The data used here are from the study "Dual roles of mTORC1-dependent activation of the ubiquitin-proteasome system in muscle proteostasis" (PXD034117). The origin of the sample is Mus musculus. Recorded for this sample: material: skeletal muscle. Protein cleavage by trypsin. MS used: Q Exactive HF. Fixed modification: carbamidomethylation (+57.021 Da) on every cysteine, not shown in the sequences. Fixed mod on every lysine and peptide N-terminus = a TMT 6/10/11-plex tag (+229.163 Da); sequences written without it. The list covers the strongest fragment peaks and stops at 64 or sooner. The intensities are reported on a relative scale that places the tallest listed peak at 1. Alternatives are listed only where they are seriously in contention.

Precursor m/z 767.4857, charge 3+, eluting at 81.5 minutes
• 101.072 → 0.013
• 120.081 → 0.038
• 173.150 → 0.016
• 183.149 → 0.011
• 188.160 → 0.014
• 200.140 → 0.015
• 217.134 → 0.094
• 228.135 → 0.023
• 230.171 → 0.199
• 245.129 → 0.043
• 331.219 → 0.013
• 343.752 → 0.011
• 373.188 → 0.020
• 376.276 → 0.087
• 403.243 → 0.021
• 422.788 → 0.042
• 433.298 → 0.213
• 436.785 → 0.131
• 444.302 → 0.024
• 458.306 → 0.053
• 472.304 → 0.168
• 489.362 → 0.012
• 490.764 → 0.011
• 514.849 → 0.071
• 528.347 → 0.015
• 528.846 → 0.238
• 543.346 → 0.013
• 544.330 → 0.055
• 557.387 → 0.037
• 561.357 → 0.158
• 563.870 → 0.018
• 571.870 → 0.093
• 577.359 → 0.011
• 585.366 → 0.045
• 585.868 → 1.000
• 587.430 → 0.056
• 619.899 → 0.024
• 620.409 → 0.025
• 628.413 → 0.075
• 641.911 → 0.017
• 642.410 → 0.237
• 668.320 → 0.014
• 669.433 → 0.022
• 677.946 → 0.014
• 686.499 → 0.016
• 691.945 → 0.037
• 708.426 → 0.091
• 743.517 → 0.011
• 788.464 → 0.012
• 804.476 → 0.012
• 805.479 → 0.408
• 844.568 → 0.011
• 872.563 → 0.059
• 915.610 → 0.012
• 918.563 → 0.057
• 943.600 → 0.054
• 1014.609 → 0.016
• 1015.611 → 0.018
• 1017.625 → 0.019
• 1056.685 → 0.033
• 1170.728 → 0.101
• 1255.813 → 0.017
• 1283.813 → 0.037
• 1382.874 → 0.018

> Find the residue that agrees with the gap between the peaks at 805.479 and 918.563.
The observed gap, 113.084, agrees with the residue mass of leucine or isoleucine (L/I), 113.084.

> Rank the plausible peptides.
#1 KVGEALNLVIPFQGK - secure, 99%

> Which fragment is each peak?
101.072 = immonium Q, 120.081 = immonium F, 200.140 = LN-CO internal, 217.134 = PF-CO internal, 228.135 = LN internal, 230.171 = whole tag, 245.129 = PF internal, 343.752 = b2++, 373.188 = PFQ internal, 376.276 = y1, 403.243 = y5++, 433.298 = y2, 436.785 = b4++, 472.304 = b5++, 528.846 = b6++, 543.346 = y3-H2O, 544.330 = y3-NH3, 561.357 = y3, 577.359 = b7-NH3++, 585.868 = b7++, 587.430 = b1, 642.410 = b8++, 686.499 = b2, 691.945 = b9++, 708.426 = y4, 743.517 = b3, 805.479 = y5, 844.568 = a4, 872.563 = b4, 915.610 = a5, 918.563 = y6, 943.600 = b5, 1017.625 = y7, 1056.685 = b6, 1170.728 = b7, 1255.813 = a8, 1283.813 = b8, 1382.874 = b9

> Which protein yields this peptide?
Myosin-binding protein C, fast-type (Mybpc2, Q5XKE0), residues 848 to 862.

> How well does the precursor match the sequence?
The theoretical m/z is 767.4818, which gives an error of +5.1 ppm.